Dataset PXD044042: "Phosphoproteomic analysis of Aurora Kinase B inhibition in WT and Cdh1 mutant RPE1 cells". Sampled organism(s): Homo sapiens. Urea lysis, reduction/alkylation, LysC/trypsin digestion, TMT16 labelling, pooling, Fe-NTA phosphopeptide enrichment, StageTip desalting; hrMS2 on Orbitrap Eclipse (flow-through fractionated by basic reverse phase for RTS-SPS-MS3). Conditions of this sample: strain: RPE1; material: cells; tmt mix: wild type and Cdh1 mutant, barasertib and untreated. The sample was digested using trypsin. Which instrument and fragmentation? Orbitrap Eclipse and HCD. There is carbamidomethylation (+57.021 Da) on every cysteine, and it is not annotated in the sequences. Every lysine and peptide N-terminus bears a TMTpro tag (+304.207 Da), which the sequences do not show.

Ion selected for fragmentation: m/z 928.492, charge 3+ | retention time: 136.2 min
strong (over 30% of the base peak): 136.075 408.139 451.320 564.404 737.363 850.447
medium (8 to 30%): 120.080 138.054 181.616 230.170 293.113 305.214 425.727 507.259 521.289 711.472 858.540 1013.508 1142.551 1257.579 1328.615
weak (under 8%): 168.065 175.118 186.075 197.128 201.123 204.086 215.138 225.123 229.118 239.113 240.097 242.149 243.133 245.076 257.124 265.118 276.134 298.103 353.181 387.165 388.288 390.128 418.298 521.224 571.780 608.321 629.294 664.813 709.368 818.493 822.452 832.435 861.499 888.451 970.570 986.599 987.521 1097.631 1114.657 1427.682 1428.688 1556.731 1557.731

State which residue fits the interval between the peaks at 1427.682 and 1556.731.
The gap is 129.049, which matches glutamate (E), residue mass 129.043.

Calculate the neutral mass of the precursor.
2782.454 Da = 3 × (m/z − 1.00728).

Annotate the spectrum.
451.32: y1 +K
564.40: y2 +I
711.47: y3 +F
858.54: y4 +F
986.60: y5 +Q
1114.66: y6 +Q
521.29: b2 +TD
608.32: b3 +S
737.36: b4 +E
850.45: b5 +I
1013.51: b6 +Y
1142.55: b7 +E
1257.58: b8 +D
1328.62: b9 +A
1427.68: b10 +V
1556.73: b11 +E
1097.63: y6-NH3
832.44: b5-H2O
709.37: a4
822.45: a5
201.12: int(VE-CO)
215.14: int(EI-CO)
225.12: int(EI-H2O)
229.12: int(VE)
242.15: int(LQ)
243.13: int(EI)
245.08: int(ED)
257.12: int(QQ)
265.12: int(YE-CO)
276.13: int(QF)
293.11: int(YE)
390.13: int(YED-H2O)
408.14: int(YED)
521.22: int(IYED)
120.08: Imm-F
136.08: Imm-Y
305.21: whole tag
1428.69: b10 M+1
1557.73: b11 M+1

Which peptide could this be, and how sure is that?
TDSEIYEDAVELQQFFIK - confident, 99%

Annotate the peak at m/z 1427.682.
Ion: b10. m/z: 1427.682. Corresponds to the first 10 residues (TDSEIYEDAV), charge 1+.